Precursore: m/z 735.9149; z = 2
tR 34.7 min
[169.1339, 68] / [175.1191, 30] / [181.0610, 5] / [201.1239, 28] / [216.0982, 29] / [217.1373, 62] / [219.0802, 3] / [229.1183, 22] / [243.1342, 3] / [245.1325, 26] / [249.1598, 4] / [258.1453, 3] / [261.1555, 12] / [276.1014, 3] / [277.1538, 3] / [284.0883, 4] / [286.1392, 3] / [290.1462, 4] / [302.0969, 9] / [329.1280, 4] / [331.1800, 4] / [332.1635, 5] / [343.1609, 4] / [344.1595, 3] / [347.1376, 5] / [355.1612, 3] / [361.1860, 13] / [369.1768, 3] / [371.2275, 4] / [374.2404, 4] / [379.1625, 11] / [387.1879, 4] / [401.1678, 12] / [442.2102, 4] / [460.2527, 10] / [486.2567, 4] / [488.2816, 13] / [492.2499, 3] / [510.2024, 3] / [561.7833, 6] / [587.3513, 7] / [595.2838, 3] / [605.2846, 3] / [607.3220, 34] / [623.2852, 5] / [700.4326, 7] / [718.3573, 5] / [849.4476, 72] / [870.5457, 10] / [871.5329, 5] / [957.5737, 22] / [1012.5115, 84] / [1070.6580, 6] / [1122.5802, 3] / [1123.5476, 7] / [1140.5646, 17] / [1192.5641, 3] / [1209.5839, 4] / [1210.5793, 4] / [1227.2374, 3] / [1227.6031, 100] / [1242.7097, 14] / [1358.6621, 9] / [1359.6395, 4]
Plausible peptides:
1. VEGDISGLLVNINK (confidence 0.99)
PTMs: none; Elemental formula: C64H111N17O22; Mass error: +4.3 ppm; Intensity explained: 19%; Cleavages seen: 10 of 13; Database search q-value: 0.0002; Precursor neutral mass: 1469.815 Da; Residues whose order the peaks leave open: V1-E2, G7-L8, N13-K14
Peaks accounted for: 201.1239 is a2, 229.1183 is b2, 258.1453 is a3, 261.1555 is y2, 286.1392 is b3, 374.2404 is y3, 401.1678 is b4, 488.2816 is y4, 587.3513 is y5, 700.4326 is y6, 870.5457 is y8, 957.5737 is y9, 1070.6580 is y10, 1242.7097 is y12
Another precursor seems to contribute: LMSQYIEFVADR, charge 2, m/z 736.37; its peaks: 175.1191 is y1, 245.1325 is b2, 290.1462 is y2, 332.1635 is b3, 361.1860 is y3, 460.2527 is y4, 607.3220 is y5, 623.2852 is b5, 849.4476 is y7, 1012.5115 is y8, 1140.5646 is y9, 1227.6031 is y10

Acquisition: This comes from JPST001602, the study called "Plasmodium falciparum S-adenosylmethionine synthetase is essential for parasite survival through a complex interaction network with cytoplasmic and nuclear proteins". Sample conditions: organism: Plasmodium falciparum; strain: NF54; extract: streptavidin pull-down of biotinylated proteins; method: nanoLC-MS/MS Orbitrap Exploris 480 DDA positive mode. The digesting enzyme was trypsin. Fragmentation method: HCD.